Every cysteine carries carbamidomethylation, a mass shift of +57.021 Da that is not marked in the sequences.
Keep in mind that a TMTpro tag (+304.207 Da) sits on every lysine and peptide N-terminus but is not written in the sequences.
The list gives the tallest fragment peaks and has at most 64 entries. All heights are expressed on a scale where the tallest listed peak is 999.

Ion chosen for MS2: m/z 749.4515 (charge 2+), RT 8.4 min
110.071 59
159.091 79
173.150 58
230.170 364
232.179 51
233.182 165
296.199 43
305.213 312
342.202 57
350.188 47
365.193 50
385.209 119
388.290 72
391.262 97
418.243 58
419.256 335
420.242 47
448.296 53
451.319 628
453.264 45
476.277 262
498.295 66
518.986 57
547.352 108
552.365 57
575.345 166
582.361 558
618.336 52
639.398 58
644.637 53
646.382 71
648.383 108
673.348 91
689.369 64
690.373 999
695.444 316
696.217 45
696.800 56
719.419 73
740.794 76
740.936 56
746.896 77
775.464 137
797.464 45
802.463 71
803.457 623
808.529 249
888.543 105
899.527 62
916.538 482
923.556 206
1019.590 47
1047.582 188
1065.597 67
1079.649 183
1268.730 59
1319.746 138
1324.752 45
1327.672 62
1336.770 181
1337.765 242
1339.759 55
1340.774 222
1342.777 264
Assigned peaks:
305.213 tag ion
342.202 internal DLL
385.209 internal GVDL
391.262 a1
419.256 b1
451.319 y1
476.277 b2
547.352 a3
575.345 b3
582.361 y2
673.348 b4-NH3
690.373 b4
695.444 y3
740.936 p-NH3^2
775.464 a5
803.457 b5
808.529 y4
888.543 a6
916.538 b6
923.556 y5
1019.590 a7
1047.582 b7
1079.649 y7
Assignment: NGVDLLMK
Confidence: 99%
Calculated monoisotopic mass: 1496.8882 Da; Measured neutral mass: 1496.888 Da; Order not shown by the fragments: none

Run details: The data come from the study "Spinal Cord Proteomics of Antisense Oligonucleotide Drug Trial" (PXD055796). Sample origin: Homo sapiens. Proteolysis was carried out with trypsin. Run on Orbitrap Astral, fragmented with HCD.